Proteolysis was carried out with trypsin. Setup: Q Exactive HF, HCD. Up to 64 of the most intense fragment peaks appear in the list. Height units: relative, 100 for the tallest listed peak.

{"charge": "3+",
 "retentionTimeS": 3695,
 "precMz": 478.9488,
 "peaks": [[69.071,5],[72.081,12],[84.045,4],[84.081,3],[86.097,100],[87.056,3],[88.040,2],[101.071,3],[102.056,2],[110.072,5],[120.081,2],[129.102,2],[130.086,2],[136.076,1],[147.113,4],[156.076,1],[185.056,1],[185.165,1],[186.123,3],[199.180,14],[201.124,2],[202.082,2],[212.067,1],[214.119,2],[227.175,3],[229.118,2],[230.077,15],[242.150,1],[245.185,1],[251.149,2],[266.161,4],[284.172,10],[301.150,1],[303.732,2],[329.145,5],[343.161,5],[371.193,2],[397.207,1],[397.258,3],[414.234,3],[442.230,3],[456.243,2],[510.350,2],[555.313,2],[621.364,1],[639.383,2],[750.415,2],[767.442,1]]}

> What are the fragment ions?
147.113 = y1, 284.172 = y2, 397.258 = y3, 639.383 = y5, 767.442 = y6, 227.175 = b2, 456.243 = b4, 555.313 = b5, 129.102 = y1-18, 130.086 = y1-17, 266.161 = y2-18, 750.415 = y6-17, 199.180 = a2, 186.123 = int NV-28, 201.124 = int LD-28, 202.082 = int DN-28, 214.119 = int NV, 229.118 = int LD, 230.077 = int DN, 242.150 = int LQ, 251.149 = int IH, 329.145 = int DNV, 343.161 = int LDN, 371.193 = int LQE, 442.230 = int LDNV, 72.081 = imm. V, 84.045 = imm. E-18, 84.081 = imm. K-17, 86.097 = imm. L/I, 87.056 = imm. N, 88.040 = imm. D, 101.071 = imm. Q, 102.056 = imm. E, 110.072 = imm. H

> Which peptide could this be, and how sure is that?
ILDNVLQELIHK (prob. 99%)